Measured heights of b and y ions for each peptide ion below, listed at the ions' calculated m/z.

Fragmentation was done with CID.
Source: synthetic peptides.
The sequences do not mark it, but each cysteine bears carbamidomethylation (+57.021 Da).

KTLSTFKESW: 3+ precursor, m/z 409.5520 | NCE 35
    172.1206 [1] b3^2+
    205.0972 [29] y1
    230.1499 [2] b2
    266.1605 [1] b5^2+
    275.1370 [1] y4^2+
    292.1292 [4] y2
    339.6947 [16] b6^2+
    343.2340 [5] b3
    348.6712 [18] y5^2+
    399.1951 [31] y6^2+
    403.7422 [26] b7^2+
    421.1718 [2] y3
    430.2660 [7] b4
    468.2635 [11] b8^2+
    499.2531 [3] y8^2+
    511.7795 [96] b9^2+
    531.3137 [30] b5
    549.2667 [100] y4
    678.3821 [7] b6
    696.3351 [16] y5
    797.3828 [1] y6
    806.4771 [1] b7
    884.4149 [1] y7
    935.5197 [1] b8

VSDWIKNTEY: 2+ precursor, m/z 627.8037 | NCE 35
    182.0812 [14] y1
    187.1077 [3] b2
    302.1347 [11] b3
    311.1237 [5] y2
    365.2001 [1] b6^2+
    412.1714 [3] y3
    422.2216 [1] b7^2+
    472.7455 [4] b8^2+
    477.2400 [1] y7^2+
    488.2140 [26] b4
    526.2144 [7] y4
    534.7535 [3] y8^2+
    537.2667 [97] b9^2+
    578.2695 [2] y9^2+
    601.2980 [53] b5
    654.3093 [66] y5
    729.3930 [5] b6
    767.3934 [43] y6
    843.4359 [7] b7
    944.4836 [23] b8
    953.4727 [14] y7
    1068.4996 [20] y8
    1073.5262 [100] b9
    1155.5317 [5] y9

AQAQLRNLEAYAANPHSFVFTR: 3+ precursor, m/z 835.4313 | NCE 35
    271.1401 [1] b3
    276.1666 [1] y2
    335.1896 [1] y5^2+
    399.1987 [1] b4
    423.2350 [10] y3
    447.2350 [18] y7^2+
    448.2591 [7] b8^2+
    495.7614 [36] y8^2+
    512.7803 [9] b9^2+
    522.3035 [9] y4
    548.2989 [24] b10^2+
    552.7829 [7] y9^2+
    588.3015 [11] y10^2+
    623.8200 [9] y11^2+
    629.8306 [22] b11^2+
    665.3491 [26] b12^2+
    668.3839 [6] b6
    669.3719 [19] y5
    700.8677 [10] b13^2+
    705.3517 [8] y12^2+
    740.8702 [14] y13^2+
    756.4039 [71] y6
    782.4268 [4] b7
    805.3915 [3] y14^2+
    806.4155 [6] b15^2+
    874.9450 [15] b16^2+
    893.4628 [16] y7
    895.5108 [7] b8
    918.4610 [13] b17^2+
    918.9550 [13] y16^2+
    990.5156 [100] y8
    997.0056 [1] y17^2+
    1024.5535 [21] b9
    1041.5294 [19] b19^2+
    1053.5476 [3] y18^2+
    1095.5906 [26] b10
    1104.5585 [38] y9
    1115.0636 [6] b20^2+
    1117.5769 [3] y19^2+
    1153.0955 [10] y20^2+
    1165.5874 [8] b21^2+
    1175.5956 [22] y10
    1246.6327 [10] y11
    1258.6538 [13] b11
    1329.6909 [11] b12
    1400.7281 [14] b13
    1409.6960 [2] y12
    1480.7332 [2] y13
    1514.7710 [29] b14
    1609.7758 [1] y14
    1748.8827 [1] b16

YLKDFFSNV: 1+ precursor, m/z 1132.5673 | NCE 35
    319.1612 [2] y3
    405.2496 [4] b3
    466.2296 [2] y4
    520.2766 [19] b4
    613.2980 [3] y5
    667.3450 [32] b5
    728.3250 [2] y6
    814.4134 [100] b6
    856.4199 [74] y7
    901.4454 [49] b7
    969.5040 [9] y8
    1015.4883 [83] b8

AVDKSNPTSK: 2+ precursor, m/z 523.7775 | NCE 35
    147.1128 [1] y1
    171.1128 [8] b2
    234.1448 [10] y2
    251.1370 [1] b5^2+
    286.1397 [5] b3
    308.1585 [1] b6^2+
    317.1638 [2] y6^2+
    335.1925 [2] y3
    381.2112 [23] y7^2+
    414.2347 [15] b4
    432.2453 [19] y4
    438.7247 [89] y8^2+
    450.7247 [10] b9^2+
    488.2589 [30] y9^2+
    501.2667 [100] b5
    546.2882 [16] y5
    615.3097 [16] b6
    633.3203 [58] y6
    712.3624 [8] b7
    761.4152 [18] y7
    813.4101 [12] b8
    876.4421 [46] y8
    900.4421 [13] b9
    975.5106 [1] y9

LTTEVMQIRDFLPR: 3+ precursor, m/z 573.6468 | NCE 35
    175.1190 [1] y1
    193.1315 [1] y3^2+
    215.1390 [6] b2
    272.1717 [1] y2
    316.1867 [1] b3
    324.1792 [1] y5^2+
    385.2558 [1] y3
    402.2298 [2] y6^2+
    445.2293 [2] b4
    458.7718 [3] y7^2+
    522.8011 [6] y8^2+
    532.3242 [1] y4
    536.7946 [1] b9^2+
    544.2977 [2] b5
    588.3214 [9] y9^2+
    594.3081 [1] b10^2+
    637.8555 [9] y10^2+
    647.3511 [2] y5
    667.8423 [1] b11^2+
    675.3382 [1] b6
    702.3768 [13] y11^2+
    724.3843 [1] b12^2+
    752.9007 [100] y12^2+
    803.3968 [12] b7
    803.4245 [12] y13^2+
    803.4523 [12] y6
    916.4808 [1] b8
    916.5363 [1] y7
    1044.5948 [1] y8
    1334.6772 [1] b11
    1447.7614 [1] b12

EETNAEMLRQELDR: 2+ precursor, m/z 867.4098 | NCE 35
    259.0925 [1] b2
    290.1459 [2] y2
    360.1401 [1] b3
    403.2299 [17] y3
    465.2618 [1] y7^2+
    474.1831 [1] b4
    530.7820 [24] y8^2+
    532.2725 [7] y4
    545.2202 [2] b5
    595.3033 [3] y9^2+
    630.8219 [8] y10^2+
    660.3311 [14] y5
    674.2628 [2] b6
    687.8433 [3] y11^2+
    722.8405 [1] b12^2+
    738.3672 [100] y12^2+
    780.3539 [1] b13^2+
    802.8885 [57] y13^2+
    805.3033 [2] b7
    816.4323 [2] y6
    918.3873 [1] b8
    929.5163 [1] y7
    1060.5568 [4] y8
    1074.4884 [9] b9
    1189.5994 [1] y9
    1202.5470 [4] b10
    1260.6365 [1] y10
    1331.5896 [19] b11
    1444.6737 [5] b12
    1559.7006 [62] b13

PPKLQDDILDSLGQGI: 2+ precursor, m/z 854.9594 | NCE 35
    317.1819 [4] y3
    323.2078 [5] b3
    374.2034 [8] y4
    436.2918 [2] b4
    454.2478 [2] b8^2+
    487.2875 [8] y5
    564.3504 [9] b5
    568.3033 [5] b10^2+
    574.3195 [23] y6
    611.8193 [9] b11^2+
    668.3614 [10] b12^2+
    679.3774 [26] b6
    689.3464 [9] y7
    696.8721 [8] b13^2+
    757.9067 [2] y14^2+
    760.9014 [70] b14^2+
    789.4121 [32] b15^2+
    794.4043 [37] b7
    802.4305 [15] y8
    806.4330 [7] y15^2+
    907.4883 [37] b8
    915.5146 [12] y9
    1020.5724 [50] b9
    1030.5415 [6] y10
    1135.5994 [100] b10
    1145.5685 [2] y11
    1222.6313 [28] b11
    1273.6271 [2] y12
    1335.7155 [75] b12
    1386.7111 [2] y13
    1392.7369 [26] b13
    1514.8060 [1] y14
    1520.7955 [1] b14
    1577.8170 [1] b15
    1611.8589 [1] y15

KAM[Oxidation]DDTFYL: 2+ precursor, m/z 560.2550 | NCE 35
    200.1394 [1] b2
    295.1652 [45] y2
    339.6418 [1] b6^2+
    347.1747 [3] b3
    413.1760 [2] b7^2+
    442.2336 [3] y3
    462.2017 [1] b4
    494.7077 [100] b8^2+
    543.2813 [2] y4
    577.2286 [1] b5
    658.3083 [1] y5
    678.2763 [7] b6
    773.3352 [2] y6
    825.3447 [97] b7
    920.3706 [1] y7
    988.4081 [69] b8

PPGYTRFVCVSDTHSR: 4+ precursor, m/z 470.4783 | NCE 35
    167.4240 [1] y4^3+
    175.1190 [3] y1
    195.1128 [3] b2
    200.1086 [12] y3^2+
    234.7770 [1] y6^3+
    250.6324 [47] y4^2+
    252.1343 [1] b3
    262.1510 [16] y2
    308.1459 [2] y5^2+
    321.1434 [2] y8^3+
    336.6768 [1] b6^2+
    354.1662 [1] y9^3+
    399.2099 [13] y3
    401.1961 [3] y7^2+
    403.1890 [4] y10^3+
    410.2110 [1] b7^2+
    415.1976 [4] b4
    455.2227 [10] y11^3+
    459.7452 [18] b8^2+
    481.2114 [3] y8^2+
    500.2576 [7] y4
    516.2453 [2] b5
    530.7457 [8] y9^2+
    539.7606 [24] b9^2+
    539.9208 [24] b14^3+
    543.2597 [5] y13^3+
    562.2668 [16] y14^3+
    568.9315 [5] b15^3+
    589.2948 [30] b10^2+
    594.6178 [79] y15^3+
    604.2798 [4] y10^2+
    615.2845 [8] y5
    632.8108 [11] b11^2+
    672.3464 [1] b6
    682.3304 [2] y11^2+
    690.3243 [100] b12^2+
    702.3165 [9] y6
    732.8542 [2] y12^2+
    740.8481 [2] b13^2+
    801.3849 [2] y7
    809.3776 [1] b14^2+
    814.3859 [3] y13^2+
    819.4148 [1] b7
    842.8967 [4] y14^2+
    891.4230 [1] y15^2+
    918.4832 [1] b8
    961.4156 [1] y8
    1060.4840 [1] y9

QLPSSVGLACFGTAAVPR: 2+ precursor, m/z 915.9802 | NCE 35
    272.1717 [11] y2
    339.2027 [1] b3
    371.2401 [10] y3
    426.2347 [1] b4
    442.2773 [5] y4
    513.2667 [6] b5
    513.3143 [6] y5
    610.3162 [1] y12^2+
    612.3351 [8] b6
    614.3621 [5] y6
    669.3566 [2] b7
    671.3835 [12] y7
    703.3665 [1] y14^2+
    746.8824 [2] y15^2+
    782.4407 [8] b8
    795.4089 [100] y16^2+
    818.4519 [12] y8
    851.9509 [6] y17^2+
    853.4778 [8] b9
    978.4825 [27] y9
    1013.5084 [5] b10
    1049.5197 [34] y10
    1160.5769 [6] b11
    1162.6038 [5] y11
    1217.5983 [3] b12
    1219.6252 [43] y12
    1318.6460 [15] b13
    1318.6936 [15] y13
    1389.6831 [5] b14
    1405.7256 [3] y14
    1460.7202 [6] b15
    1492.7577 [1] y15
    1559.7887 [27] b16
    1589.8104 [13] y16
    1656.8414 [1] b17
    1702.8945 [1] y17

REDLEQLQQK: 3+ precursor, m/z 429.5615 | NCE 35
    138.0893 [1] y2^2+
    143.5791 [1] b2^2+
    147.1128 [7] y1
    201.0926 [10] b3^2+
    202.1186 [1] y3^2+
    257.6346 [6] b4^2+
    258.6606 [16] y4^2+
    275.1714 [12] y2
    286.1510 [3] b2
    322.1559 [100] b5^2+
    322.6899 [100] y5^2+
    386.1852 [74] b6^2+
    387.2112 [15] y6^2+
    401.1779 [21] b3
    403.2299 [49] y3
    442.7273 [57] b7^2+
    443.7533 [2] y7^2+
    501.2667 [1] y8^2+
    506.7565 [21] b8^2+
    514.2620 [74] b4
    516.3140 [62] y4
    570.7858 [25] b9^2+
    643.3046 [47] b5
    644.3726 [65] y5
    771.3632 [26] b6
    773.4152 [2] y6
    884.4472 [1] b7
    886.4993 [1] y7
    1012.5058 [1] b8